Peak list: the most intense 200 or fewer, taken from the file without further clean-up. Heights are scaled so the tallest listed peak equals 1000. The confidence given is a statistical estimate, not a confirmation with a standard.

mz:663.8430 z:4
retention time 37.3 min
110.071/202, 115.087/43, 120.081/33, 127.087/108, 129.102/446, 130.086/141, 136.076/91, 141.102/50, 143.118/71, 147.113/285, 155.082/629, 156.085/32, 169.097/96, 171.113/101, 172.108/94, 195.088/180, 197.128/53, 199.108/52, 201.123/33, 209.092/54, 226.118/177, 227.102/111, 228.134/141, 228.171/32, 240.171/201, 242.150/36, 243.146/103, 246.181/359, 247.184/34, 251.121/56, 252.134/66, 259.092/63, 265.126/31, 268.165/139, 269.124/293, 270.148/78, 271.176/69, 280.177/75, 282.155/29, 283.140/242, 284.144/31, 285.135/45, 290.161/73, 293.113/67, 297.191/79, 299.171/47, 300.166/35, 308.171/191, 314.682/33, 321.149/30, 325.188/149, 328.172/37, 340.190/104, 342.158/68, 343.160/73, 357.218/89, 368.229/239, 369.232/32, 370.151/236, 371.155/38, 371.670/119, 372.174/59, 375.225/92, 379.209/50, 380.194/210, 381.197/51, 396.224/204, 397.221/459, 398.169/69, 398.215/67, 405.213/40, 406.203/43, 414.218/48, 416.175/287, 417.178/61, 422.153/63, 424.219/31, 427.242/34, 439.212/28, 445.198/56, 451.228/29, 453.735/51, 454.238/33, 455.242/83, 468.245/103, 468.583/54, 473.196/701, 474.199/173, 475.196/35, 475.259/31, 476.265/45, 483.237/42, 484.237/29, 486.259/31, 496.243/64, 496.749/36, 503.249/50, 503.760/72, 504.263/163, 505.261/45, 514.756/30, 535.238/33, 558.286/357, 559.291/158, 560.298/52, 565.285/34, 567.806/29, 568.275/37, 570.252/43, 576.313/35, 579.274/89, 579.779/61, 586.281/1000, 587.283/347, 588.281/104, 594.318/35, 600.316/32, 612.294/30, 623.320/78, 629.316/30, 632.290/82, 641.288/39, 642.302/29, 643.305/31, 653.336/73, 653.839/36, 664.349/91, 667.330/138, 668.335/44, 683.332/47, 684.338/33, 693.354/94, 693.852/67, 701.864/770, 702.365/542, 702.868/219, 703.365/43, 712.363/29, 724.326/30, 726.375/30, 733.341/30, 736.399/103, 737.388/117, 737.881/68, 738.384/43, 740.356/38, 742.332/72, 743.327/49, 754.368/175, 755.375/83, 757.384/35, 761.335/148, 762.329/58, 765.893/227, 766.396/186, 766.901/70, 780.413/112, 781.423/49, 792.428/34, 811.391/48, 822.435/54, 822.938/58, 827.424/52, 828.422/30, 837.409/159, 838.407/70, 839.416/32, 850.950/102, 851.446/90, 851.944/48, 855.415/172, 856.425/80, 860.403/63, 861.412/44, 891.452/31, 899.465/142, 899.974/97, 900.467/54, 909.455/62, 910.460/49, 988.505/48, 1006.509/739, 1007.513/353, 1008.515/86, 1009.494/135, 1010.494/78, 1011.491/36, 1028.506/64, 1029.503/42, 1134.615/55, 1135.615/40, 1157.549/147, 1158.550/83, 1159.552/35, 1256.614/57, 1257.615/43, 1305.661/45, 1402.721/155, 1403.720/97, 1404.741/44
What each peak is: y1+ 147.113, y2+ 246.181, y3+ 375.225, y4+ 504.263, y5+ 667.330, y6+ 780.413, y7+ 909.455, y8+ 1006.509, y8++ 503.760, y9++ 567.806, y11+ 1305.661, y11++ 653.336, y12+ 1402.721, y12++ 701.864, y12+++ 468.245, y13++ 737.388, y14++ 765.893, y15++ 822.435, y16++ 850.950, y17++ 899.465, y23++++ 594.318, b3+ 416.175, b4+ 473.196, b5+ 586.281, b6+ 683.332, b7+ 754.368, b8+ 855.415, b10+ 1009.494, y1-H2O+ 129.102, y1-NH3+ 130.086, y2-H2O+ 228.171, y4-H2O+ 486.259, y7-H2O+ 891.452, y8-H2O+ 988.505, y12-NH3++ 693.354, y14-NH3++ 757.384, b5-H2O+ 568.275, b8-H2O+ 837.409, b10-H2O++ 496.243, a2+ 251.121, a4+ 445.198, a5+ 558.286, a7+ 726.375, a8+ 827.424, internal-PG-CO 127.087, internal-PA-CO 141.102, internal-GI-CO 143.118, internal-PG 155.082, internal-PA 169.097, internal-GI 171.113, internal-HG 195.088, internal-TP 199.108, internal-PE-H2O 209.092, internal-GAP 226.118, internal-PE 227.102, internal-GIG 228.134, internal-IGA 242.150, internal-NK 243.146, internal-EE 259.092, internal-GIP 268.165, internal-PGN 269.124, internal-GAPG 283.140, internal-FH 285.135, internal-YE 293.113, internal-GIGA 299.171, internal-GNK 300.166, internal-HGI 308.171, internal-PGIG 325.188, internal-FHG 342.158, internal-PGIGA 396.224, internal-PGNK 397.221, internal-YEE 422.153, internal-PATPG 424.219, internal-FHGI 455.242, internal-PELY 503.249, internal-ELYE 535.238, internal-PELYE 632.290, internal-PELYEE 761.335, imm. H 110.071, imm. F 120.081, imm. Y 136.076, internal-PG isotope 156.085, y2+ isotope 247.184, internal-GAPG isotope 284.144, b3+ isotope 417.178, y12+++ isotope 468.583, b4+ isotope 474.199, b10-H2O++ isotope 496.749, a5+ isotope 559.291, a5+ 2nd isotope 560.298, b5+ isotope 587.283, b5+ 2nd isotope 588.281, y11++ isotope 653.839, y5+ isotope 668.335, b6+ isotope 684.338, y12-NH3++ isotope 693.852, y12++ isotope 702.365, y12++ 2nd isotope 702.868, y12++ 3rd isotope 703.365, b7+ isotope 755.375, y14++ isotope 766.396, y14++ 2nd isotope 766.901, y6+ isotope 781.423, y15++ isotope 822.938, a8+ isotope 828.422, b8-H2O+ isotope 838.407, b8-H2O+ 2nd isotope 839.416, y16++ isotope 851.446, y16++ 2nd isotope 851.944, b8+ isotope 856.425, y17++ isotope 899.974, y17++ 2nd isotope 900.467, y7+ isotope 910.460, y8+ isotope 1007.513, y8+ 2nd isotope 1008.515, b10+ isotope 1010.494, b10+ 2nd isotope 1011.491, y12+ isotope 1403.720
Sequence: MFHGIPATPGIGAPGNKPELYEEVK (0.99)
Chemical formula: C121H186N30O35S; Monoisotopic mass: 2651.3418 Da; Error: +0.4 ppm; Bonds covered: 22 of 24; Observed mass: 2651.343 Da; Stretches of unproven order: M1-F2, G15-N16

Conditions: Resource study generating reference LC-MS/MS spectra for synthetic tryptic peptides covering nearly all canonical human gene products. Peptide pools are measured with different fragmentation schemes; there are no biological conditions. Experimental condition: run type: standard. The fragmentation method was HCD. The peptides are synthetic standards.